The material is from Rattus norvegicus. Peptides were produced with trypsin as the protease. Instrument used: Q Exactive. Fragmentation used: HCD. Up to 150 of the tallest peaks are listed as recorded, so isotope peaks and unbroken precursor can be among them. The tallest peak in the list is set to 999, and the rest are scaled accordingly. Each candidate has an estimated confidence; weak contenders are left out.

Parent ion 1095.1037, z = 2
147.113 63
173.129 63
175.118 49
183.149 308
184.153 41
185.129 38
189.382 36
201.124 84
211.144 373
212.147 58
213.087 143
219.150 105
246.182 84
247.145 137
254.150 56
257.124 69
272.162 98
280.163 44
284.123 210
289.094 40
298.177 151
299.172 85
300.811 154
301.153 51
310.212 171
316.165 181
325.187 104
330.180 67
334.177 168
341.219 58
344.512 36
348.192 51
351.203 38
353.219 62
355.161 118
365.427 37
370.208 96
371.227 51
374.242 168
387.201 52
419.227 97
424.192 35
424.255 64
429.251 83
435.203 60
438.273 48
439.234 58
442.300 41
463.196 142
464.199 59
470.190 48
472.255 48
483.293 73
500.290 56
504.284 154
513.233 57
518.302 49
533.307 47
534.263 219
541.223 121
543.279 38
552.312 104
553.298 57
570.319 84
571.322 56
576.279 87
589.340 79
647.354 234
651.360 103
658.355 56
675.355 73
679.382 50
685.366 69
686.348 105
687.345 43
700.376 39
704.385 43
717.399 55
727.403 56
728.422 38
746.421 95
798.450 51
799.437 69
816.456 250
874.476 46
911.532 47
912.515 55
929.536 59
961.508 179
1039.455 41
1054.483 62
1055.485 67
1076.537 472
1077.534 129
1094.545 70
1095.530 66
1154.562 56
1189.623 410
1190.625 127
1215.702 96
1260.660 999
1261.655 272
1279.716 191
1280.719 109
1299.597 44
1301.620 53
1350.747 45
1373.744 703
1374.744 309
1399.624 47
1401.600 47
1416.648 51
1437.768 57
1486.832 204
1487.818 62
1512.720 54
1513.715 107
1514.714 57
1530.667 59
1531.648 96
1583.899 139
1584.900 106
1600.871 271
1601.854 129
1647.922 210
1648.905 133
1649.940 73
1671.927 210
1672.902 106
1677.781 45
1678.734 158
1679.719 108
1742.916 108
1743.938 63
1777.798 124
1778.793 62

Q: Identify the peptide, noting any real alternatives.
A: VFSLAANLIAIDSQVLC(cam)GAVK
Confidence: near certain, 99%
Also possible: none close

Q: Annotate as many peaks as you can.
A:
147.113 → y1
246.182 → y2
374.242 → y4
534.263 → y5
647.354 → y6
746.421 → y7
874.476 → y8
961.508 → y9
1076.537 → y10
1189.623 → y11
1260.660 → y12
1373.744 → y13
1486.832 → y14
1600.871 → y15
1671.927 → y16
1742.916 → y17
247.145 → b2
334.177 → b3
518.302 → b5
589.340 → b6
816.456 → b8
929.536 → b9
316.165 → b3-18
429.251 → b4-18
500.290 → b5-18
685.366 → b7-18
686.348 → b7-17
798.450 → b8-18
799.437 → b8-17
911.532 → b9-18
912.515 → b9-17
219.150 → a2
173.129 → int(SL-28)
185.129 → int(LA)
201.124 → int(SL)
254.150 → int(SLA-18)
257.124 → int(AAN)
272.162 → int(SLA)
289.094 → int(C(cam)GA)
299.172 → int(ANL)
330.180 → int(FSL-18)
341.219 → int(NLI)
348.192 → int(FSL)
370.208 → int(LAAN)
419.227 → int(FSLA)
687.345 → b7-17 isotope
1077.534 → y10 isotope
1190.625 → y11 isotope
1261.655 → y12 isotope
1374.744 → y13 isotope

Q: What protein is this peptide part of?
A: Complement C3 (C3, A6KQR3), residues 1085 to 1105.